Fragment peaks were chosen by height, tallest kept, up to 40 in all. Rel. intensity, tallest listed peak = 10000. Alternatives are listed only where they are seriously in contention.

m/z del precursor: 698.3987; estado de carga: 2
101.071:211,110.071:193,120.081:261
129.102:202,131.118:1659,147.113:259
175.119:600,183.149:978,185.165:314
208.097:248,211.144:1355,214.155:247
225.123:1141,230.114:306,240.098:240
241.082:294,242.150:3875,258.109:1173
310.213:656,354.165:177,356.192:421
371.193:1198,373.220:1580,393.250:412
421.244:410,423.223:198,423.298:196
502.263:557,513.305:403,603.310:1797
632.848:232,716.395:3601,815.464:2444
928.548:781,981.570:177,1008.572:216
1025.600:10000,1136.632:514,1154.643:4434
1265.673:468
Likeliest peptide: IQEPLVLTEPTR
P(correct): 0.99
Close rivals: none
Modified residues: none
Elemental formula: C62H106N16O20
Monoisotopic mass: 1394.7769 Da
Share of listed intensity explained: 90%
Protein: Dimethylglycine dehydrogenase, mitochondrial (DMGDH, Q9UI17)
Protein's organism: Homo sapiens
Neutral mass: 1394.783 Da
Order not shown by the fragments: I1-Q2, P10-T11
Ions assigned:
y9	1025.60
y10	1154.64
b2	242.15
y6	716.40
y7	815.46
y5	603.31
y3	373.22
int(PL)	211.14
b3	371.19
int(QE)	258.11
b2-NH3	225.12
int(PL-CO)	183.15
y8	928.55
int(PLV)	310.21
y1	175.12
y4	502.26
y10-H2O	1136.63
y11-NH3	1265.67
y3-NH3	356.19
y9(2+)	513.31
int(QE-CO)	230.11
a2	214.16
int(QE-H2O)	240.10
y11-H2O(2+)	632.85
y9-NH3	1008.57
imm Q	101.07
int(PLVL)	423.30
b3-NH3	354.17

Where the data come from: The analysed material came from Homo sapiens. Experimental condition: clinical group: histologically normal; time: adult; material: kidney; extract: basic reversed-phase peptide fractionation; method: basic reversed-phase fractionation, LTQ Orbitrap Velos; fraction: 08. Fragmentation used: HCD.